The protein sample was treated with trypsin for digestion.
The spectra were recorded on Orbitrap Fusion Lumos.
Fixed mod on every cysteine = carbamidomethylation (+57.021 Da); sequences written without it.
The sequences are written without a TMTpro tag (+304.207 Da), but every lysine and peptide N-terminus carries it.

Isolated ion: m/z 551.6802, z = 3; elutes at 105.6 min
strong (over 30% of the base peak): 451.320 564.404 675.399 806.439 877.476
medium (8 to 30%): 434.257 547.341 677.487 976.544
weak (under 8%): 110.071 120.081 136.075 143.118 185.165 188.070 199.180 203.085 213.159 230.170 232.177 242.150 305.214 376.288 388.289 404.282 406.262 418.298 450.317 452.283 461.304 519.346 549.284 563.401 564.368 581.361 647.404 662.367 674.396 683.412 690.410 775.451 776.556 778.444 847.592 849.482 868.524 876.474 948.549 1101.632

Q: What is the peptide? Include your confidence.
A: EIQMAVLLK, 99%

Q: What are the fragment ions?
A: 185.165 VL-CO internal | 203.085 MA internal | 213.159 VL internal | 242.150 IQ internal | 305.214 whole tag | 406.262 a1 | 434.257 b1 | 451.320 y1 | 519.346 a2 | 547.341 b2 | 564.404 y2 | 647.404 a3 | 675.399 b3 | 677.487 y3 | 776.556 y4 | 778.444 a4 | 806.439 b4 | 847.592 y5 | 849.482 a5 | 877.476 b5 | 948.549 a6 | 976.544 b6